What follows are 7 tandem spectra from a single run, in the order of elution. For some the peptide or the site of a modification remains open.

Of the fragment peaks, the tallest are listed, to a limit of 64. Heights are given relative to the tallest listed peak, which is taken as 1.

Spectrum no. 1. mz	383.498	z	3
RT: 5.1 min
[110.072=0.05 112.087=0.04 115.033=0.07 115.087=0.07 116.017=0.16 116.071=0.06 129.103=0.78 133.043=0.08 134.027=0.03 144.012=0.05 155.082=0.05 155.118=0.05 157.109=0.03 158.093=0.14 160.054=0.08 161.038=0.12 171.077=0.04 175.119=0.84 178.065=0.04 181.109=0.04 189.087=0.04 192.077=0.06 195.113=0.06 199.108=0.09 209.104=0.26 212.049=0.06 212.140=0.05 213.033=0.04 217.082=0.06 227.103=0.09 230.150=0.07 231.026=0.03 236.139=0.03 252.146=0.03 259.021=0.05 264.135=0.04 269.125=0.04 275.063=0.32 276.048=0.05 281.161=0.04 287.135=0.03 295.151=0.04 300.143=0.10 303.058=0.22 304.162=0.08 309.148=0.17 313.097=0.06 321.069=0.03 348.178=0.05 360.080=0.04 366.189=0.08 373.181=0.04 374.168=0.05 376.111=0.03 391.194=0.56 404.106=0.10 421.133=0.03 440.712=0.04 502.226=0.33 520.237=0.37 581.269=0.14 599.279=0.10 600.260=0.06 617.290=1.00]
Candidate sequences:
* C(+57.02)C(+57.02)T(-18.01)KPESER (prob. 80%)
* anything else (prob. 20%)
Fragment ions: 112.087 -> imm R-NH3, 133.043 -> a1, 157.109 -> y1-H2O, 158.093 -> y1-NH3, 175.119 -> y1, 189.087 -> internal-ES-CO, 199.108 -> internal-PE-CO, 212.140 -> internal-T(-18.01)K, 217.082 -> internal-ES, 227.103 -> internal-PE, 287.135 -> y2-NH3, 300.143 -> y5-H2O++, 303.058 -> b2-H2O, 304.162 -> y2, 309.148 -> y5++, 321.069 -> b2, 373.181 -> y3-H2O, 374.168 -> y3-NH3, 376.111 -> a3, 391.194 -> y3, 404.106 -> b3, 502.226 -> y4-H2O, 520.237 -> y4, 599.279 -> y5-H2O, 600.260 -> y5-NH3, 617.290 -> y5

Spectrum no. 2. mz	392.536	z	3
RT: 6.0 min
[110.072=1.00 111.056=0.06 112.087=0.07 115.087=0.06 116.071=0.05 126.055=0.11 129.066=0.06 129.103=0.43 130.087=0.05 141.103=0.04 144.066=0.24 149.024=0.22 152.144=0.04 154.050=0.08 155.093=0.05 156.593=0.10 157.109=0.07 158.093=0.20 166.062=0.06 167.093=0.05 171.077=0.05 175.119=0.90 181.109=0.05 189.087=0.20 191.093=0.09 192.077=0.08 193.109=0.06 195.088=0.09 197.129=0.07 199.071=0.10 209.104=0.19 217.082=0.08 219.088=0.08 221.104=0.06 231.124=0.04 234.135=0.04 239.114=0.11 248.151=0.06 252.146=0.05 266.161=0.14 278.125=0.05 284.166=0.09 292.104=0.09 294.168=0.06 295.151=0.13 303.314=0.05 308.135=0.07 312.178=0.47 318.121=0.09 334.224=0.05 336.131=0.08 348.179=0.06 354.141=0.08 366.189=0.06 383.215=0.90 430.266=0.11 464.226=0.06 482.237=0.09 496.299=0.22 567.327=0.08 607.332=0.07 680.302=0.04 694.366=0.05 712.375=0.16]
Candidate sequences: not identified

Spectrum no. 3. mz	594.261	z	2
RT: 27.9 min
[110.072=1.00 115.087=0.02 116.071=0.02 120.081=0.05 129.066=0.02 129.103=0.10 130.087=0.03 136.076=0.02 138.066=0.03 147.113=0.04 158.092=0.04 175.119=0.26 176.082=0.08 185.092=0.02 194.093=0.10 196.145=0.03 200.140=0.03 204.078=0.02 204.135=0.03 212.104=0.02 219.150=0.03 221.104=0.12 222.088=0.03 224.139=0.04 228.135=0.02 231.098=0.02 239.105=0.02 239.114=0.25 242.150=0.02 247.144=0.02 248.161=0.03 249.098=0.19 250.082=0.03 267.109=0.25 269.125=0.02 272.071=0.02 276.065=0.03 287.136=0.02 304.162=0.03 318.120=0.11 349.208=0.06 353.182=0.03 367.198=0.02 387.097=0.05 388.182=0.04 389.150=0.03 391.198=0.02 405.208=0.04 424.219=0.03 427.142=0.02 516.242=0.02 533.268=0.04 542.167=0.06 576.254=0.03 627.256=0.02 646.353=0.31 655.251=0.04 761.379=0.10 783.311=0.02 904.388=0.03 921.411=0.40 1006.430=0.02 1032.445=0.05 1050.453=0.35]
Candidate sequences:
* HEC(+57.02)DLQTER (prob. 99%)
Modifications: carbamidomethylation on C3
Fragment ions: 110.072 -> imm H, 158.092 -> y1-NH3, 175.119 -> y1, 231.098 -> internal-TE, 239.114 -> a2, 242.150 -> internal-LQ, 249.098 -> b2-H2O, 267.109 -> b2, 276.065 -> internal-C(+57.02)D, 287.136 -> y2-NH3, 304.162 -> y2, 388.182 -> y3-NH3, 389.150 -> internal-C(+57.02)DL, 405.208 -> y3, 427.142 -> b3, 516.242 -> y4-NH3, 533.268 -> y4, 542.167 -> b4, 627.256 -> a5, 646.353 -> y5, 655.251 -> b5, 761.379 -> y6, 783.311 -> b6, 904.388 -> y7-NH3, 921.411 -> y7, 1032.445 -> y8-H2O, 1050.453 -> y8

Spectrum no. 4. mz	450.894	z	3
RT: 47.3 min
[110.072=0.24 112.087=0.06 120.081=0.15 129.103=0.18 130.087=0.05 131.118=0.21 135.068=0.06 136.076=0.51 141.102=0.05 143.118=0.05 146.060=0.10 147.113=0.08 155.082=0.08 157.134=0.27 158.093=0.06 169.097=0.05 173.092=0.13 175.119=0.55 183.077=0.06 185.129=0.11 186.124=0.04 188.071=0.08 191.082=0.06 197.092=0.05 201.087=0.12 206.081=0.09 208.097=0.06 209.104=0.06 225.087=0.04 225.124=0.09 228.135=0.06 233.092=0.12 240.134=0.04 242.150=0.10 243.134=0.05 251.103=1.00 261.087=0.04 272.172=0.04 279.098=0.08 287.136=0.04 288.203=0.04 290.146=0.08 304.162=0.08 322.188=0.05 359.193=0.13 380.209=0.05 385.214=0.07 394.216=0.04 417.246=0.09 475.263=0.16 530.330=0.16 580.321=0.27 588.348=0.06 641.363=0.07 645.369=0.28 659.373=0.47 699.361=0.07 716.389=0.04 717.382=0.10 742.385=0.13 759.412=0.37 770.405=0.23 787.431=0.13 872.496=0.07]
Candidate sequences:
* DYEALNGLK(+57.02)DR (prob. 75%)
* anything else (prob. 25%)
Fragment ions: 112.087 -> imm R-NH3, 136.076 -> imm Y, 157.134 -> internal-AL-CO, 158.093 -> y1-NH3, 173.092 -> internal-EA-CO, 175.119 -> y1, 183.077 -> internal-EA-H2O, 185.129 -> internal-AL, 201.087 -> internal-EA, 228.135 -> internal-LN, 251.103 -> a2, 261.087 -> b2-H2O, 279.098 -> b2, 290.146 -> y2, 380.209 -> y6++, 475.263 -> y3, 588.348 -> y4, 645.369 -> y5, 742.385 -> y6-NH3, 759.412 -> y6, 872.496 -> y7

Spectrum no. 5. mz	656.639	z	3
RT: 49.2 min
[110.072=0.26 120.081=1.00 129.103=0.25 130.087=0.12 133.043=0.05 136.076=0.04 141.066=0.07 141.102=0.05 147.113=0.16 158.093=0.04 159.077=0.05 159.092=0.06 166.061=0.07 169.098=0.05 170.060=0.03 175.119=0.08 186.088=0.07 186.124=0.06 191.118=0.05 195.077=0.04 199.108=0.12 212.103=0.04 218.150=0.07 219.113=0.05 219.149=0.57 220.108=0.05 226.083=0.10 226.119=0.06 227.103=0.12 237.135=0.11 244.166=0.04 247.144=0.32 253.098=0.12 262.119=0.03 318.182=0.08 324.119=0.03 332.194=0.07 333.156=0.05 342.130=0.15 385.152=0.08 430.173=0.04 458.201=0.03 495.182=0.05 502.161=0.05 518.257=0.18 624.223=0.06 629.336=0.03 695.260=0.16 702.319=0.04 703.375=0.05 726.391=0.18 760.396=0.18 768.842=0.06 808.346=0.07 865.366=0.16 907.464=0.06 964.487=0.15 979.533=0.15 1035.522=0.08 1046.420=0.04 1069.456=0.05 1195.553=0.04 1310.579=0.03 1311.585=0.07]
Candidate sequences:
* VFANPEDC(+57.02)AGFGK(+57.02)GENAK (prob. 75%)
* anything else (prob. 25%)
Fragment ions: 120.081 -> imm F, 129.103 -> y1-H2O, 130.087 -> y1-NH3, 133.043 -> imm C(cam), 147.113 -> y1, 158.093 -> internal-AN-CO, 186.088 -> internal-AN, 191.118 -> internal-FA-CO, 199.108 -> internal-PE-CO, 212.103 -> internal-NP, 218.150 -> y2, 219.113 -> internal-FA, 219.149 -> a2, 227.103 -> internal-PE, 247.144 -> b2, 262.119 -> internal-GFG, 318.182 -> b3, 324.119 -> internal-PED-H2O, 332.194 -> y3, 333.156 -> internal-FAN, 342.130 -> internal-PED, 502.161 -> internal-PEDC(+57.02), 518.257 -> y5, 703.375 -> y6, 760.396 -> y7, 768.842 -> y14++, 907.464 -> y8, 964.487 -> y9, 1035.522 -> y10, 1195.553 -> y11, 1310.579 -> y12

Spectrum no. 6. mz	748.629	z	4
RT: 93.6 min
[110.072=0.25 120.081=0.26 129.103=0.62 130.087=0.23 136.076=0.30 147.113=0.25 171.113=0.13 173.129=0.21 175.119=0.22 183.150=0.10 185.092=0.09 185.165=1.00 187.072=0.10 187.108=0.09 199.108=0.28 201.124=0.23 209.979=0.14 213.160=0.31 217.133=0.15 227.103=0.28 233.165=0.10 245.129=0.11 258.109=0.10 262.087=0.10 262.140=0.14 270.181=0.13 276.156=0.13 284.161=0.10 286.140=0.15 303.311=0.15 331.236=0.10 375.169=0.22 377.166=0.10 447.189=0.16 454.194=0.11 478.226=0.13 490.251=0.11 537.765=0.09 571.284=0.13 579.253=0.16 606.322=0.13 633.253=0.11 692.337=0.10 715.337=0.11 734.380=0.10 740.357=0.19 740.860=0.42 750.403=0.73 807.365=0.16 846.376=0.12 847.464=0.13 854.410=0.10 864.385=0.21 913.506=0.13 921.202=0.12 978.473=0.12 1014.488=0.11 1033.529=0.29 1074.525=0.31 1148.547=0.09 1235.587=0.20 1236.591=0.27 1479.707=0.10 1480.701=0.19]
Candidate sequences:
* VIPSQEHLDGPLPEPFSN(+0.98)GEIQKESSR (prob. 90%)
Modifications: deamidation on N18
Fragment ions: 110.072 -> imm H, 120.081 -> imm F, 175.119 -> y1, 185.165 -> a2, 213.160 -> b2, 286.140 -> internal-LDG, 447.189 -> internal-PFSN(+0.98), 478.226 -> y4, 579.253 -> internal-PSQEH, 606.322 -> y5, 633.253 -> internal-PFSN(+0.98)GE, 692.337 -> internal-PSQEHL, 734.380 -> y6, 740.357 -> y13++, 847.464 -> y7, 978.473 -> y18-NH3++, 1033.529 -> y9, 1148.547 -> y10, 1235.587 -> y11, 1236.591 -> y11 13C, 1479.707 -> y13

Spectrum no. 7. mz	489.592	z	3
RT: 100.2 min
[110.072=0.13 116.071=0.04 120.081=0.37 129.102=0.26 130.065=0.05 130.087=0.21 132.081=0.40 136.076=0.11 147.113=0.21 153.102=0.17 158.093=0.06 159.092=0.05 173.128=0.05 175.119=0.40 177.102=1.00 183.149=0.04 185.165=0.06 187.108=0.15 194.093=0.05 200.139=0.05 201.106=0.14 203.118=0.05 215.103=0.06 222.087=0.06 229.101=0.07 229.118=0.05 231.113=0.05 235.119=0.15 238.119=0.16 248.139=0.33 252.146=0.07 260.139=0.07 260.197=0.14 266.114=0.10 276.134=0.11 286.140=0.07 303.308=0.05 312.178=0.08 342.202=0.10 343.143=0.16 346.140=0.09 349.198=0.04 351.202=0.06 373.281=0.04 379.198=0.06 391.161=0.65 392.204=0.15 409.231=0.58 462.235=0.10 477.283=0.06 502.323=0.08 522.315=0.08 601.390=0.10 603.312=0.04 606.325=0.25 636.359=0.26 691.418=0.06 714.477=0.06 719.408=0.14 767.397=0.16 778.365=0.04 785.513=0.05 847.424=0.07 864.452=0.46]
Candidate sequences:
* (+57.02)-FADVIPMNLPHR (prob. 70%)
* anything else (prob. 30%)
Fragment ions: 110.072 -> imm H, 120.081 -> imm F, 158.093 -> y1-NH3, 175.119 -> y1, 177.102 -> a1, 187.108 -> internal-DV-CO, 201.106 -> internal-PM-CO, 215.103 -> internal-DV, 229.101 -> internal-PM, 235.119 -> internal-PH, 248.139 -> a2, 276.134 -> b2, 286.140 -> internal-ADV, 312.178 -> y2, 343.143 -> internal-PMN, 391.161 -> b3, 392.204 -> y3-NH3, 409.231 -> y3, 522.315 -> y4, 603.312 -> b5, 636.359 -> y5, 767.397 -> y6, 847.424 -> y7-NH3, 864.452 -> y7

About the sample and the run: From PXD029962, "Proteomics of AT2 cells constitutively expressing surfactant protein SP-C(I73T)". In terms of species, the sample is from Mus musculus. Conditions of this sample: strain: C57BL/6J; material: isolated lung alveolar type 2 cells; genotype: Sftpc I73T knock-in (I73T/CreERT). The proteins were cleaved with trypsin. Instrument: Q Exactive HF, HCD.